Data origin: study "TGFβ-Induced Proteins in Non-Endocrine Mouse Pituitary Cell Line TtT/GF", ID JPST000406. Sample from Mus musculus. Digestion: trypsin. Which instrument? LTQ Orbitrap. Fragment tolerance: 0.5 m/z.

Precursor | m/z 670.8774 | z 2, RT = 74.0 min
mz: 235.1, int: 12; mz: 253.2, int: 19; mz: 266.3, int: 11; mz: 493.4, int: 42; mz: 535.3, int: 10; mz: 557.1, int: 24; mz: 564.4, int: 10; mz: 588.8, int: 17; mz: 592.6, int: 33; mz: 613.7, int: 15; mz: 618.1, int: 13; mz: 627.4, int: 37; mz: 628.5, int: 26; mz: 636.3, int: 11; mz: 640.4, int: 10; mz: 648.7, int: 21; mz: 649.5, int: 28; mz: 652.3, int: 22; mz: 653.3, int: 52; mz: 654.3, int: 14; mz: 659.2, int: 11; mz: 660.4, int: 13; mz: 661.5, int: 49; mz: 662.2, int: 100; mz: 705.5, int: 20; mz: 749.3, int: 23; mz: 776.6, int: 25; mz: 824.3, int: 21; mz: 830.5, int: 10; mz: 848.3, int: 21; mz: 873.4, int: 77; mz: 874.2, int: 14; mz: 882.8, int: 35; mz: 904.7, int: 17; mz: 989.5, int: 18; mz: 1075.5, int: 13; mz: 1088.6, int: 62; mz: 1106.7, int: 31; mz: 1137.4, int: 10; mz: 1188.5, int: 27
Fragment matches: 235.1 b2; 266.3 y2; 493.4 y4; 592.6 y5; 636.3 b6; 662.2 p-H2O(2+); 705.5 y6; 749.3 b7; 776.6 y7; 830.5 b8-H2O; 848.3 b8; 904.7 y8; 1075.5 b10; 1106.7 y10; 1188.5 b11
Ranked matches:
1. AYSDQAIVNLLK(+6) (99%)
Mods: a heavy SILAC label on K12
Explained intensity: 39%
Backbone bonds with an ion: 8 of 11
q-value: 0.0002
Protein: Stalled ribosome sensor GCN1 (Gcn1, E9PVA8)
Protein positions: 2610-2621
Precursor neutral mass: 1339.740 Da
Stretches of unproven order: A1-Y2, S3-D4, N9-L10